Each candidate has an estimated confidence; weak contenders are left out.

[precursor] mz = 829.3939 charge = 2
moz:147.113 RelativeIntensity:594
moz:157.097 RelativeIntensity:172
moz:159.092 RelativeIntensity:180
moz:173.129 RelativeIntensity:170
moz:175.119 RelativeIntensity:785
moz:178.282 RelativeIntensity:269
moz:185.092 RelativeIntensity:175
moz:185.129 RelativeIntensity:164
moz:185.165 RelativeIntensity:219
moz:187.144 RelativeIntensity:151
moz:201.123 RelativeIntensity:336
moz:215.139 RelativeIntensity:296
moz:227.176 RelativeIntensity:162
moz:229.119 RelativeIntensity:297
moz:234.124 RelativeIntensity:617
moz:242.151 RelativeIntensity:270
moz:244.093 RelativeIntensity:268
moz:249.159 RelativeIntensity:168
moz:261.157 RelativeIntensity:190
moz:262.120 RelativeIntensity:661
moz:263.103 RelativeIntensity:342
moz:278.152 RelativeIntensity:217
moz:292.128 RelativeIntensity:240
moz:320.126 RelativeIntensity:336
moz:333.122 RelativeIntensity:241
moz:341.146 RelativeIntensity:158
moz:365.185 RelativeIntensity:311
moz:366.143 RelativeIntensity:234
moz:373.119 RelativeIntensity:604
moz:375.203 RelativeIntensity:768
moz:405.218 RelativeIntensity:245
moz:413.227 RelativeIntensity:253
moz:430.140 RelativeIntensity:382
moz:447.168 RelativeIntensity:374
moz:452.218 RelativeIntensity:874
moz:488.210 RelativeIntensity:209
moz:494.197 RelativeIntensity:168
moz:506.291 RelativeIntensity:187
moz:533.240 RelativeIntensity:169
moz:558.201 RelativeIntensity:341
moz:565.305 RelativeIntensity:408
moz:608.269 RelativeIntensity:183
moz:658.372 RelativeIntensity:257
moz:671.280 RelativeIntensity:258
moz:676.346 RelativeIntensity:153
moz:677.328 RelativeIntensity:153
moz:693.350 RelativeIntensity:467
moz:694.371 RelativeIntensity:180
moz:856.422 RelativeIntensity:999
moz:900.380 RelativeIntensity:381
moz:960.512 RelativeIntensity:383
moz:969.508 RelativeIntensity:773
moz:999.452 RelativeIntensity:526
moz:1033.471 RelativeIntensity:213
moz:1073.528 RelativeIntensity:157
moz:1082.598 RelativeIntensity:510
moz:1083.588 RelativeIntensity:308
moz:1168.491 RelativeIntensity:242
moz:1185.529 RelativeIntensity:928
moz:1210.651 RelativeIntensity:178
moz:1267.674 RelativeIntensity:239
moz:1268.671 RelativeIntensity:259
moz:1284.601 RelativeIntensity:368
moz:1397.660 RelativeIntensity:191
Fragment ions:
mz,ion
147.113,y1
278.152,y2
365.185,y3
452.218,y4
565.305,y5
856.422,y7
969.508,y8
1082.598,y9
1210.651,y10
1267.674,y11
244.093,b2
373.119,b3-H2O
430.140,b4-H2O
558.201,b5-H2O
671.280,b6-H2O
333.122,int M[Oxidation]GQ
447.168,int NM[Oxidation]GQ
1268.671,y11 M+1
Assignment: ENM[Oxidation]GQIIYQLSSMK
How sure: 0.90
PTMs: oxidation on M3; Elemental formula: C70H116N18O24S2; Calculated monoisotopic mass: 1656.7851 Da; Mass error: -7.2 ppm; Explained intensity: 36%; Bond coverage: 11 of 13; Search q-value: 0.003; Neutral mass: 1656.773 Da; Stretches of unproven order: E1-N2, Y8-Q9

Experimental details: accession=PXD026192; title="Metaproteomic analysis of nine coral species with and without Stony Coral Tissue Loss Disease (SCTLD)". Sample details: organism: Pseudodiploria clivosa; material: coral nubbin (tissue with skeleton). The peptides come from proteins digested with trypsin. MS used: Orbitrap Fusion Lumos.